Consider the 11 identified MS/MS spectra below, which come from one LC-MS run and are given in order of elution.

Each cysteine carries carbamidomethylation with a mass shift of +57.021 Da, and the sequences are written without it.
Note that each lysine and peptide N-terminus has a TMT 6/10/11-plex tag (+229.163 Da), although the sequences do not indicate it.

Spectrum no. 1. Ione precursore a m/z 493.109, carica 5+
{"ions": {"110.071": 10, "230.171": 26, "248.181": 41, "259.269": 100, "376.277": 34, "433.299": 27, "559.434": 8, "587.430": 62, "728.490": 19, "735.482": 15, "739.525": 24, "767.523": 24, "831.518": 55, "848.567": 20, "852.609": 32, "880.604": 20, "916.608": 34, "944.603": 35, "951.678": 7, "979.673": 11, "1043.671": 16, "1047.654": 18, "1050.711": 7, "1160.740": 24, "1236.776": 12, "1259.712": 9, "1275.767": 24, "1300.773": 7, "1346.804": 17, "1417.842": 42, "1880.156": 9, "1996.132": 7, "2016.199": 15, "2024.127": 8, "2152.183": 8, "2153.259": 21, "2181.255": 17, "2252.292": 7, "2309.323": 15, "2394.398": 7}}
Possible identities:
1) KPM[Oxidation]LVAADIYRPAAIK selected as M+1	90%
2) KP[Oxidation]MLVAADIYRPAAIK selected as M+1	10%
The site of the modification is ambiguous.
Modified residues: oxidation on M3 | Formula: C105[13C]12H197N24[15N]3O27S | Matched intensity: 55% | Taxon: Bacillus subtilis
Annotation, taking the likeliest candidate: {"y1": 376.28, "y5": 728.49, "y7": 1047.65, "y8": 1160.74, "y9": 1275.77, "y10": 1346.80, "y11": 1417.84, "b1": 587.43, "b3": 831.52, "b4": 944.60, "b5": 1043.67, "b8": 1300.77, "b3-CH4SO": 767.52, "b4-CH4SO": 880.60, "b5-CH4SO": 979.67, "b6-CH4SO": 1050.71, "b8-CH4SO": 1236.78, "a1": 559.43, "a4": 916.61, "cleaved tag": 230.17}

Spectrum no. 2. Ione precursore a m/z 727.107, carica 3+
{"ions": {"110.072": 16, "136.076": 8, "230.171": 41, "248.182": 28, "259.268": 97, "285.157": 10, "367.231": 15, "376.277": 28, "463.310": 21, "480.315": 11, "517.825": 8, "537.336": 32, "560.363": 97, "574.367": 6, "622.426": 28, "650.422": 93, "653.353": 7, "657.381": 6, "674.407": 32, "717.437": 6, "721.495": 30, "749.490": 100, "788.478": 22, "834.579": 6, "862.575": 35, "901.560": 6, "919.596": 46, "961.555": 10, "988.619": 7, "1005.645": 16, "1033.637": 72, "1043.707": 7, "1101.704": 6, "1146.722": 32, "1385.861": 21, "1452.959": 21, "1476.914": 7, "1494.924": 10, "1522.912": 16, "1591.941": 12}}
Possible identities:
1) HLGLVLGNLASSLNPSK selected as M+1	99%
Modified residues: only the fixed ones | Formula: C92[13C]8H170N24[15N]2O27 | Matched intensity: 72% | Taxon: Bacillus subtilis
Annotation: {"y1": 376.28, "y2": 463.31, "y3": 560.36, "y4": 674.41, "y7": 961.56, "b1": 367.23, "b2": 480.32, "b3": 537.34, "b4": 650.42, "b5": 749.49, "b6": 862.58, "b7": 919.60, "b8": 1033.64, "b9": 1146.72, "y4-NH3": 657.38, "a4": 622.43, "a5": 721.50, "a6": 834.58, "a8": 1005.65, "int(LGN)": 285.16, "imm(H)": 110.07, "cleaved tag": 230.17}

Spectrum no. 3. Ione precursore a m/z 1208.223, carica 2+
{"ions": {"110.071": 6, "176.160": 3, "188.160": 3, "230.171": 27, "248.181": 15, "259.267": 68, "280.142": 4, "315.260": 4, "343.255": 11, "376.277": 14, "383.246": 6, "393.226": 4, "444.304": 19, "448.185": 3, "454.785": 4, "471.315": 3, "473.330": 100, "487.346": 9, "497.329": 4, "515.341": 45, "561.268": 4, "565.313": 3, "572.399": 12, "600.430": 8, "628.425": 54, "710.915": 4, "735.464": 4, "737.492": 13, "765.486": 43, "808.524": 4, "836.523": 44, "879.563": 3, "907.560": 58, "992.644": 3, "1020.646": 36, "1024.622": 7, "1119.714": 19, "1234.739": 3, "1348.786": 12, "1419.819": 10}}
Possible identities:
1) LTALHAALVN[Deamidated]GGAFLYVPK selected as M+1	85%
2) something unlisted	15%
Modified residues: deamidation on N10 | Formula: C109[13C]8H186N24[15N]2O28 | Matched intensity: 82% | Taxon: Bacillus subtilis
Annotation: {"y1": 376.28, "y2": 473.33, "y3": 572.40, "y4": 735.46, "b1": 343.26, "b2": 444.30, "b3": 515.34, "b4": 628.43, "b5": 765.49, "b6": 836.52, "b7": 907.56, "b8": 1020.65, "b9": 1119.71, "b10": 1234.74, "b12": 1348.79, "b13": 1419.82, "b3-H2O": 497.33, "a1": 315.26, "a3": 487.35, "a4": 600.43, "a5": 737.49, "a6": 808.52, "a7": 879.56, "a8": 992.64, "int(HAA)": 280.14, "int(ALHA)": 393.23, "imm(H)": 110.07, "cleaved tag": 230.17}

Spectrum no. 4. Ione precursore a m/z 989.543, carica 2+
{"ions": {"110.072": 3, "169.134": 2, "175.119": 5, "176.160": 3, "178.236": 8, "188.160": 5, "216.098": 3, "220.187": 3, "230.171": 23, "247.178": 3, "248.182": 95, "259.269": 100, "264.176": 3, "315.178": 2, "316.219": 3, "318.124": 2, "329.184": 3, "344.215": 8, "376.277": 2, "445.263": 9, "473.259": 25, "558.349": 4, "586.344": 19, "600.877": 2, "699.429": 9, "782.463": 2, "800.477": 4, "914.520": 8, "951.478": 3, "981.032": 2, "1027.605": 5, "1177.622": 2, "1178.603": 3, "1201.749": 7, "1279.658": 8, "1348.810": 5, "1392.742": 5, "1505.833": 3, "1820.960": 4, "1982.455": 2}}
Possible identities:
1) NELITNLVN[Deamidated]TLSTCR	85%
2) something unlisted	15%
Modified residues: deamidation on N9 | Formula: C80[13C]4H145N22[15N]O29S | Matched intensity: 32% | Taxon: Bacillus subtilis
Annotation: {"y1": 175.12, "b1": 344.22, "b2": 473.26, "b3": 586.34, "b4": 699.43, "b5": 800.48, "b6": 914.52, "b7": 1027.61, "y2-NH3": 318.12, "b5-H2O": 782.46, "a1": 316.22, "a2": 445.26, "a3": 558.35, "int(ITN)": 329.18, "cleaved tag": 230.17}

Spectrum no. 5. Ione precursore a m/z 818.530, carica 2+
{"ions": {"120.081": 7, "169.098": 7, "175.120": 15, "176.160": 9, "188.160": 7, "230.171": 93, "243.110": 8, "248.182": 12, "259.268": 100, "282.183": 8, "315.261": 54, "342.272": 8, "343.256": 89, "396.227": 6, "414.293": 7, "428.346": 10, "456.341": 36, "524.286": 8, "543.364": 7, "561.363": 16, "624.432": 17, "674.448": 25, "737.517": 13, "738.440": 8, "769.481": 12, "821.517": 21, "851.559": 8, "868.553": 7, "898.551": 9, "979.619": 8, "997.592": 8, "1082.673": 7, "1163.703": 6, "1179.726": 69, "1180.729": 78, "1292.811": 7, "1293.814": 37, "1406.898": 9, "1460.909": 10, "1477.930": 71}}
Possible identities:
1) IIPAINQLGLVVR selected as M+1	99%
Modified residues: only the fixed ones | Formula: C73[13C]4H136N19[15N]O18 | Matched intensity: 62% | Taxon: Bacillus subtilis
Annotation: {"y1": 175.12, "y5": 543.36, "y8": 898.55, "y10": 1082.67, "y11": 1179.73, "y12": 1292.81, "b1": 343.26, "b2": 456.34, "b4": 624.43, "b5": 737.52, "b6": 851.56, "b7": 979.62, "a1": 315.26, "a2": 428.35, "int(IPA)": 282.18, "int(PAIN)": 396.23, "int(PAINQ)": 524.29, "cleaved tag": 230.17, "y11 isotope": 1180.73, "y12 isotope": 1293.81}

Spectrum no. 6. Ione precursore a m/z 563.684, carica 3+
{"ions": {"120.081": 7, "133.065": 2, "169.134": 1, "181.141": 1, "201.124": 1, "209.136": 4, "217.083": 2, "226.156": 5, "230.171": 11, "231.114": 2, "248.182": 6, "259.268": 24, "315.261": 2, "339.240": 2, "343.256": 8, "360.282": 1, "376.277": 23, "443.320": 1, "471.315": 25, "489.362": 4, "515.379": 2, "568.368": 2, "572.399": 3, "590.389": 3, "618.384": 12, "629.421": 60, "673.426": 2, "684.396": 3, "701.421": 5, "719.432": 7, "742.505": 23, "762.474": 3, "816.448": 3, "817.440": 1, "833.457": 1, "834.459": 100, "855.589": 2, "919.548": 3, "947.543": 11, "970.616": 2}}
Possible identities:
1) LQFTDILGT[Dehydrated]IK	90%
Modified residues: dehydration on T9 | Formula: C74[13C]8H135N15[15N]2O20 | Matched intensity: 84% | Taxon: Bacillus subtilis
Annotation: {"y1": 376.28, "y2": 489.36, "y3": 572.40, "y4": 629.42, "y5": 742.51, "y6": 855.59, "y7": 970.62, "b1": 343.26, "b2": 471.32, "b3": 618.38, "b4": 719.43, "b5": 834.46, "b6": 947.54, "b4-H2O": 701.42, "b5-H2O": 816.45, "b5-NH3": 817.44, "a1": 315.26, "a2": 443.32, "a3": 590.39, "a6": 919.55, "int(TD)": 217.08, "imm(F)": 120.08, "cleaved tag": 230.17}

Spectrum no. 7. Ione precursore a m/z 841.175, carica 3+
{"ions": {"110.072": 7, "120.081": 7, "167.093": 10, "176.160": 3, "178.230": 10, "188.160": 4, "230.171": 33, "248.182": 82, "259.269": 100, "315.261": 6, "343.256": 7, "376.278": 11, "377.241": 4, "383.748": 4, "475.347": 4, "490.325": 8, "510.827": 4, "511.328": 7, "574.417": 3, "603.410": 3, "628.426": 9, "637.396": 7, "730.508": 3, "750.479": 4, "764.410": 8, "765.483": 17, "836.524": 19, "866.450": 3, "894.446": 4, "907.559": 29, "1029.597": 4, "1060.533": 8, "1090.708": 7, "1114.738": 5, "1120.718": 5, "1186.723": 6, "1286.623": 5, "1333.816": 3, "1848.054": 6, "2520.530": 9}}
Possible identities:
1) IAFLQLRDGTGFIQGVVVK selected as M+2	85%
2) something unlisted	15%
Modified residues: only the fixed ones | Formula: C112[13C]8H197N27[15N]2O29 | Matched intensity: 18% | Taxon: Bacillus subtilis
Annotation: {"y1": 376.28, "y2": 475.35, "y3": 574.42, "y5": 730.51, "y11": 1333.82, "b1": 343.26, "b8": 1186.72, "a1": 315.26, "imm(F)": 120.08, "cleaved tag": 230.17}

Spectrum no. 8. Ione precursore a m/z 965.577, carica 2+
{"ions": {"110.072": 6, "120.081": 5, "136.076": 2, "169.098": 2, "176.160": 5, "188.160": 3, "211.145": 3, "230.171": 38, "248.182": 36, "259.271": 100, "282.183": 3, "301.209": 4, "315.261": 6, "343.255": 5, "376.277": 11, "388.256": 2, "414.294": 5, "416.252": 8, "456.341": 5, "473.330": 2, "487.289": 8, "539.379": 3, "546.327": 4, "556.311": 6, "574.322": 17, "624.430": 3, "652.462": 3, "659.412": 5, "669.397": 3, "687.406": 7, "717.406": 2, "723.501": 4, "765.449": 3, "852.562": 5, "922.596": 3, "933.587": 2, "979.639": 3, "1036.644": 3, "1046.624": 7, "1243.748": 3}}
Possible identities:
1) WASIPVPAIFQNK selected as M+1	99%
Modified residues: only the fixed ones | Formula: C87[13C]8H147N19[15N]2O21 | Matched intensity: 37% | Taxon: Bacillus subtilis
Annotation: {"y1": 376.28, "y4": 765.45, "y7": 1046.62, "b1": 416.25, "b2": 487.29, "b3": 574.32, "b4": 687.41, "b3-H2O": 556.31, "b4-H2O": 669.40, "a1": 388.26, "a3": 546.33, "a4": 659.41, "int(PAI)": 282.18, "imm(F)": 120.08, "cleaved tag": 230.17}

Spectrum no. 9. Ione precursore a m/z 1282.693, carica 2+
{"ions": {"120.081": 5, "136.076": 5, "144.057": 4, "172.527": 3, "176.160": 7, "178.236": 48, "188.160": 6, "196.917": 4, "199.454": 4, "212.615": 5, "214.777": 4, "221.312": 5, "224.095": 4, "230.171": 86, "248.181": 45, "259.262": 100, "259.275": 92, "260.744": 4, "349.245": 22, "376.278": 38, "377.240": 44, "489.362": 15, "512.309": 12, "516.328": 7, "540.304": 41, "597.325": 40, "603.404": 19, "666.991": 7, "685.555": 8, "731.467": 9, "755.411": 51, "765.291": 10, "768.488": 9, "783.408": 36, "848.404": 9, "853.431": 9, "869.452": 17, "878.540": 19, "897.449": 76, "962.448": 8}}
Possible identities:
1) FYGWNPATLSVGYFQNIK selected as M+1	99%
Modified residues: only the fixed ones | Formula: C118[13C]8H181N25[15N]2O30 | Matched intensity: 57% | Taxon: Bacillus subtilis
Annotation: {"y1": 376.28, "y2": 489.36, "y3": 603.40, "y4": 731.47, "y5": 878.54, "b1": 377.24, "b2": 540.30, "b3": 597.33, "b4": 783.41, "b5": 897.45, "a1": 349.25, "a2": 512.31, "a4": 755.41, "a5": 869.45, "imm(F)": 120.08, "imm(Y)": 136.08, "cleaved tag": 230.17}

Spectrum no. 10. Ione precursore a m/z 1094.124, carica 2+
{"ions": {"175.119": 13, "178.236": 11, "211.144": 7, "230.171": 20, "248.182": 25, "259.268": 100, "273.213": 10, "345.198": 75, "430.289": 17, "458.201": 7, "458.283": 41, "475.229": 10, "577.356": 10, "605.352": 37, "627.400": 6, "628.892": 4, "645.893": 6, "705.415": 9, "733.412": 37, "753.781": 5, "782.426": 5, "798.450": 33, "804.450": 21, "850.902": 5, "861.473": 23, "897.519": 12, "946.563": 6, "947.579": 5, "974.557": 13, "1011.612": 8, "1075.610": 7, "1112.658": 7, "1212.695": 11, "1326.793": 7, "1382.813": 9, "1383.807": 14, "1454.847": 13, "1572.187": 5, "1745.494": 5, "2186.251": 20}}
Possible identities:
1) DLFQAGLTTIVPIIGGGER selected as M+1	99%
Modified residues: only the fixed ones | Formula: C96[13C]4H165N24[15N]O29 | Matched intensity: 67% | Taxon: Bacillus subtilis
Annotation: {"y1": 175.12, "y5": 475.23, "y8": 798.45, "y9": 897.52, "y12": 1212.70, "y14": 1382.81, "b1": 345.20, "b2": 458.28, "b3": 605.35, "b4": 733.41, "b5": 804.45, "b6": 861.47, "b7": 974.56, "b8": 1075.61, "y5-NH3": 458.20, "a2": 430.29, "a3": 577.36, "a4": 705.42, "a7": 946.56, "p": 2186.25, "int(PI)": 211.14, "cleaved tag": 230.17, "y14 isotope": 1383.81}

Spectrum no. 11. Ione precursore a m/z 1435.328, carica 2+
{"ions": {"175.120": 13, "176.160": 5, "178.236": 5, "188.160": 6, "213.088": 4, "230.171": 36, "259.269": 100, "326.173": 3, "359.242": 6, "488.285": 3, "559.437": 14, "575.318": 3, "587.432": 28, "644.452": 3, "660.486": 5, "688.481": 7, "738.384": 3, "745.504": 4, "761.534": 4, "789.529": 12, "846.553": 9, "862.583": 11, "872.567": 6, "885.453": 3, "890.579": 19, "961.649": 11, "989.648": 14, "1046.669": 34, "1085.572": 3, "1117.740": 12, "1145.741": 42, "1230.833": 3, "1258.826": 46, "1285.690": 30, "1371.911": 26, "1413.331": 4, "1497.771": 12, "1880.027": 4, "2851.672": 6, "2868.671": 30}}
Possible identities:
1) KTTTVGVIIPDISSIFYSELAR selected as M+1	99%
Modified residues: only the fixed ones | Formula: C126[13C]8H220N28[15N]2O38 | Matched intensity: 76% | Taxon: Bacillus subtilis
Annotation: {"y1": 175.12, "y3": 359.24, "y4": 488.29, "y5": 575.32, "y6": 738.38, "y7": 885.45, "y9": 1085.57, "y11": 1285.69, "y13": 1497.77, "y17": 1880.03, "b1": 587.43, "b2": 688.48, "b3": 789.53, "b4": 890.58, "b5": 989.65, "b6": 1046.67, "b7": 1145.74, "b8": 1258.83, "b9": 1371.91, "b4-H2O": 872.57, "a1": 559.44, "a2": 660.49, "a3": 761.53, "a4": 862.58, "a5": 961.65, "a7": 1117.74, "a8": 1230.83, "p": 2868.67, "int(PD)": 213.09, "int(IPD)": 326.17, "cleaved tag": 230.17}

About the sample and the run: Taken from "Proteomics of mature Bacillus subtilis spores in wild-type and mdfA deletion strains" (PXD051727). Organism: Bacillus subtilis PY79. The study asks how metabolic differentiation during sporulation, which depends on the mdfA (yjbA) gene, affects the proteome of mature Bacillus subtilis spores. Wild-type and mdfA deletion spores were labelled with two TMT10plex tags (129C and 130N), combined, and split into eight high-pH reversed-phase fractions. Sample details: strain: PY79; material: mature spores; extract: high pH reversed-phase peptide fraction; fraction: 8. Protease used: trypsin. Recorded on Orbitrap Fusion.